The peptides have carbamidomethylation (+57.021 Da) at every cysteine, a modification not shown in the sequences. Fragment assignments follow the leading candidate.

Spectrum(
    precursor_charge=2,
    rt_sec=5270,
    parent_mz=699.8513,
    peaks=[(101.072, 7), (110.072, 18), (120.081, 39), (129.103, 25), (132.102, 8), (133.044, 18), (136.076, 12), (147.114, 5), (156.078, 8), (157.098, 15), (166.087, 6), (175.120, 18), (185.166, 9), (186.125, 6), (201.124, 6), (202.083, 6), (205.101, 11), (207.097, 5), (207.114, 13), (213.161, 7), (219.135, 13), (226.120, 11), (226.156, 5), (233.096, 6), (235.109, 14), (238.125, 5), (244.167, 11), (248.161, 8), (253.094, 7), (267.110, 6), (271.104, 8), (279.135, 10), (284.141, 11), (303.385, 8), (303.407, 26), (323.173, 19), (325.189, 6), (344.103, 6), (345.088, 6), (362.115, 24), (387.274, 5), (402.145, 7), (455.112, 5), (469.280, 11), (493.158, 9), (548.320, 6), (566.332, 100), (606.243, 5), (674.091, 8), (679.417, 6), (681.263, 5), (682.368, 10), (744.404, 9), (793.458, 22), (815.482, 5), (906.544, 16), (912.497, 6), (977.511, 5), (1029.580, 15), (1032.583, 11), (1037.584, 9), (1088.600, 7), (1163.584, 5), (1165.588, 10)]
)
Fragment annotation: 129.103 (y1-H2O), 133.044 (imm. C(cam)), 147.114 (y1), 202.083 (b2), 226.120 (int(PGA)), 226.156 (y2-H2O), 244.167 (y2), 323.173 (int(PPGA)), 325.189 (int(NIP)), 344.103 (b3-H2O), 345.088 (b3-NH3), 362.115 (b3), 469.280 (y5), 493.158 (b4), 566.332 (y6), 606.243 (b5), 679.417 (y7), 793.458 (y8), 906.544 (y9), 1037.584 (y10)
Likeliest peptide: NSCMINIPPGAPK
Estimated confidence: very high
Modified residues: only the fixed ones | Molecular formula: C59H99N17O18S2 | Share of listed intensity explained: 43% | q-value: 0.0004 | Measured neutral mass: 1397.688 Da | Residues whose order the peaks leave open: N1-S2, P9-A11

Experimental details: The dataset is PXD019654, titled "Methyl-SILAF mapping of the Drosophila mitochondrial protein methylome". This one is from Drosophila melanogaster. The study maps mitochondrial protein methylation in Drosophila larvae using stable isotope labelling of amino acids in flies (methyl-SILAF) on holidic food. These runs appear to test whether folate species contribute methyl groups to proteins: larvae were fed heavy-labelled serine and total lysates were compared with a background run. Digestion enzyme: trypsin. Fragmentation was done with HCD.